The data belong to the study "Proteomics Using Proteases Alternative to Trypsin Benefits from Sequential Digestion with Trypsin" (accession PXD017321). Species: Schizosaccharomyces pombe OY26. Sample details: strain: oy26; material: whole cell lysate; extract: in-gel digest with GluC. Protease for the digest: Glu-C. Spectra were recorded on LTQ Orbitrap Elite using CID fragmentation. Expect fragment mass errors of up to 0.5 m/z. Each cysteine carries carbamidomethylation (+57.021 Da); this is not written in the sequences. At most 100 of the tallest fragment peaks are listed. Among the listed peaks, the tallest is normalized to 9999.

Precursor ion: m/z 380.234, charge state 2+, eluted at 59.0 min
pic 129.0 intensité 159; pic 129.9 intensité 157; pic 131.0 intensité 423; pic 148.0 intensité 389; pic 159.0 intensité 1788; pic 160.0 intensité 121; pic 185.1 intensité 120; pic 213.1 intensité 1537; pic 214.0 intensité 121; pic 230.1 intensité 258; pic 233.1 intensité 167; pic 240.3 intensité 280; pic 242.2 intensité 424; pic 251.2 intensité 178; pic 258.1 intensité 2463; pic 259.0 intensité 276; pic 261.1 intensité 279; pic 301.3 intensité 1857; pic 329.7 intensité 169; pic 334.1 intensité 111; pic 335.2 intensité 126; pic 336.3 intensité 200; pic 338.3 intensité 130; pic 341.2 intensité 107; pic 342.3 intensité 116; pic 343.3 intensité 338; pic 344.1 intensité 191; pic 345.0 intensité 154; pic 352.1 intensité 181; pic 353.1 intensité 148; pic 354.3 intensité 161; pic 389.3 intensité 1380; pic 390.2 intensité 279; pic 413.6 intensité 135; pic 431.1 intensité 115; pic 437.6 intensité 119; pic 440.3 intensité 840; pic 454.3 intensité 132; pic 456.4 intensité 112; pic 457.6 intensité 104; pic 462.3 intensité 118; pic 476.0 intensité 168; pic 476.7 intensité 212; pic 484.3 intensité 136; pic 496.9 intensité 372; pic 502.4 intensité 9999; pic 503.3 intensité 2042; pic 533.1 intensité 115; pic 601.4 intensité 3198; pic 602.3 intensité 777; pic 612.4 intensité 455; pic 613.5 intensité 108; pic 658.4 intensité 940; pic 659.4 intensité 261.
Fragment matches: 148.0 is y_1, 159.0 is b_2, 230.1 is a_3, 240.3 is b_3-H2O, 258.1 is b_3, 261.1 is y_2, 301.3 is y_5^2+, 343.3 is a_4, 389.3 is y_3, 390.2 is y_3 13C, 502.4 is y_4, 503.3 is y_4 13C, 601.4 is y_5, 602.3 is y_5 13C, 612.4 is b_6, 613.5 is b_6 13C, 658.4 is y_6, 659.4 is y_6 13C
Match: TGVIKLE
Assignment confidence: very high
Molecular formula: C34H62N8O11; Calculated monoisotopic mass: 758.4538 Da; Bond coverage: 6 of 6; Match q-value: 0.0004; Source protein: ATP synthase subunit beta, mitochondrial (atp2, P22068); Position in protein: 250-256; Precursor neutral mass: 758.453 Da; Order not fixed by the main ion series: none